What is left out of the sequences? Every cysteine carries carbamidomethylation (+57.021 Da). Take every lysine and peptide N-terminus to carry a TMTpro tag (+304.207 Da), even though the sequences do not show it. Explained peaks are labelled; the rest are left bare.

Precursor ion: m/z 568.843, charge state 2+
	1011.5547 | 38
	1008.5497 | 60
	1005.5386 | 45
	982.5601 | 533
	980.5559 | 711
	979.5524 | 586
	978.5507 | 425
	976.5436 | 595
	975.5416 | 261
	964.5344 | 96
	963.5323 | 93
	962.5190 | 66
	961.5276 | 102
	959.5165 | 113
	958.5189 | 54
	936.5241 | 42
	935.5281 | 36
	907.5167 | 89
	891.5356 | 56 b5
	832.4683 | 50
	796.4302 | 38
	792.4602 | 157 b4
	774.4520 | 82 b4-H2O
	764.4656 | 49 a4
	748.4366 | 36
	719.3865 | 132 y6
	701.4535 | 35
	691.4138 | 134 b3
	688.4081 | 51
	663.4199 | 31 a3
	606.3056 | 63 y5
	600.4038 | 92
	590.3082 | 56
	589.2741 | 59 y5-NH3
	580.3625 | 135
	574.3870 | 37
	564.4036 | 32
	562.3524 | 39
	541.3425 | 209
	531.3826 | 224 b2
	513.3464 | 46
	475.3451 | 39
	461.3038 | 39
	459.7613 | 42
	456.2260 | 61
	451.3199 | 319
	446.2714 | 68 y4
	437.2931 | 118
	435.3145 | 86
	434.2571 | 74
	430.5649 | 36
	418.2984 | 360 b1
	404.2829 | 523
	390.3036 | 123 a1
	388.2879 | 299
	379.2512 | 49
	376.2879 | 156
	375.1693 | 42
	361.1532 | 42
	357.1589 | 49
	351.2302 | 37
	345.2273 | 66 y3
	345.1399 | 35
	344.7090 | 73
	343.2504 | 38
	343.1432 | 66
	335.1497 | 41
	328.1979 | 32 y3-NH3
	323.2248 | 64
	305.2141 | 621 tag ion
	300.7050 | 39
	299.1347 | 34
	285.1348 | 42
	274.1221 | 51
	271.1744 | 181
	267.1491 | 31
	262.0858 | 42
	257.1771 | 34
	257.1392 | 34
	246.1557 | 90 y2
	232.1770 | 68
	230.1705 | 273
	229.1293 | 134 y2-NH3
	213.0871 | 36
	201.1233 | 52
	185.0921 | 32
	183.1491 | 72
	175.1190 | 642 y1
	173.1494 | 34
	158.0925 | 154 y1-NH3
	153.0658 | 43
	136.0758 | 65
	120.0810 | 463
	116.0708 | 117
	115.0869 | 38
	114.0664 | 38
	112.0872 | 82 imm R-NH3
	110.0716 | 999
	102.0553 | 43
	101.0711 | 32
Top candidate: LLCTVAR (confidence 99%)
Modifications: only the fixed ones | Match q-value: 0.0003 | Protein: Nuclear cap-binding protein subunit 1 (NCBP1, Q09161) | Organism: Homo sapiens | Observed mass: 1135.671 Da

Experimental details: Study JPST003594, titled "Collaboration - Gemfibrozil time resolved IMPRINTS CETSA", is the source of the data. organism=Homo sapiens. Recorded for this sample: strain: PC3; fraction: 18. Proteolysis: trypsin. Fragmentation: HCD; instrument: Q Exactive.